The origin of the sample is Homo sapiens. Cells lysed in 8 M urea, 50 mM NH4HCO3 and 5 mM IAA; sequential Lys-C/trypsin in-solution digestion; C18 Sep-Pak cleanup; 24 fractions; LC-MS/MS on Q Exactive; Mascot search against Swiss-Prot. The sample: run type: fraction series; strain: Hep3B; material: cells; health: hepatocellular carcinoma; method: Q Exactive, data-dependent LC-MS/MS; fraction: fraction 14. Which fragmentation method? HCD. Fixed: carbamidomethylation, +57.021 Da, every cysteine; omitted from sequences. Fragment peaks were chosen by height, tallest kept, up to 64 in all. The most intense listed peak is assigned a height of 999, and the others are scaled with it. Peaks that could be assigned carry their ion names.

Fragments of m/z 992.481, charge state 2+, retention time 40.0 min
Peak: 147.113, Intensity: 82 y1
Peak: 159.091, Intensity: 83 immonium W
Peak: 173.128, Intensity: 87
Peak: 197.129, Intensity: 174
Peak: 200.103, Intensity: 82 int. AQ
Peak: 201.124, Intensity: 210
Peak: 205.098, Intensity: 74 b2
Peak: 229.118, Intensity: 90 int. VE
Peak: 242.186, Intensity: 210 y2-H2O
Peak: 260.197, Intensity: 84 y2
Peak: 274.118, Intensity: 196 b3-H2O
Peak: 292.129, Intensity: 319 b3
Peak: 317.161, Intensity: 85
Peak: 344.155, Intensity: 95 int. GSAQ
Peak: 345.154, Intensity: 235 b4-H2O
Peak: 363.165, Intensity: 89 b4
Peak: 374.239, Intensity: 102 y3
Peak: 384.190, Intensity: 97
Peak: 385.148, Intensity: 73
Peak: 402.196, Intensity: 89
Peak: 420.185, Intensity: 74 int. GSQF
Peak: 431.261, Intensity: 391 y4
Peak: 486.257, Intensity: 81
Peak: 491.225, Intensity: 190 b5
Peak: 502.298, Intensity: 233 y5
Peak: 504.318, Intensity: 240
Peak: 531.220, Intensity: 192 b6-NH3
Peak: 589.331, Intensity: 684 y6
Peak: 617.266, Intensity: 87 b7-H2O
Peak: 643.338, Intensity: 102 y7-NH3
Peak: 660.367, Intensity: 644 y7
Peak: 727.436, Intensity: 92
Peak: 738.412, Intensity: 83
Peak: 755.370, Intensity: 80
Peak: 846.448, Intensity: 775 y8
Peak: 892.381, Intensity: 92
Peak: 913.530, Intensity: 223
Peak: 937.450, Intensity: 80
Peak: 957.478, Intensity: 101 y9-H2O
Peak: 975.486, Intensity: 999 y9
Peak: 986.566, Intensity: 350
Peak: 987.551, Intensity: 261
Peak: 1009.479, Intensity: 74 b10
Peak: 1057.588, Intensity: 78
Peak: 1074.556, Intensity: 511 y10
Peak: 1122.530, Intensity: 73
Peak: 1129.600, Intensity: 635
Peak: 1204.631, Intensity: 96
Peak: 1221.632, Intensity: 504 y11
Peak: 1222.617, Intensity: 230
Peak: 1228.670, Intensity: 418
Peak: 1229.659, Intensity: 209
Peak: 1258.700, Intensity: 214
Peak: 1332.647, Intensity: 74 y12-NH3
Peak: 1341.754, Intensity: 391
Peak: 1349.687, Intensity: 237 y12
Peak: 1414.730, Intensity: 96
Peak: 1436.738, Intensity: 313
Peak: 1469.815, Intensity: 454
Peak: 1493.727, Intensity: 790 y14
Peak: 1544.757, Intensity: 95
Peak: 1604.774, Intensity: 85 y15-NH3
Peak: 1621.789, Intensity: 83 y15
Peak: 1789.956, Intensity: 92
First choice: FGSAQGSQFVEWASAGNLK (99%)
Modifications: none | Molecular formula: C89H130N24O28 | Monoisotopic mass: 1982.9486 Da | Bond coverage: 16 of 18 | Protein match: Aldehyde dehydrogenase family 16 member A1 (ALDH16A1, Q8IZ83) | Residues: 745-763 | Residues the ladder does not order: F1-G2, G6-S7
Looks chimeric with: SLNSLQLVSEWRPVVEK, 2+, precursor 992.54. Ions: 201.124 (b2); 402.196 (b4); 913.530 (y7); 1129.600 (y9); 1228.670 (y10); 1341.754 (y11); 1469.815 (y12)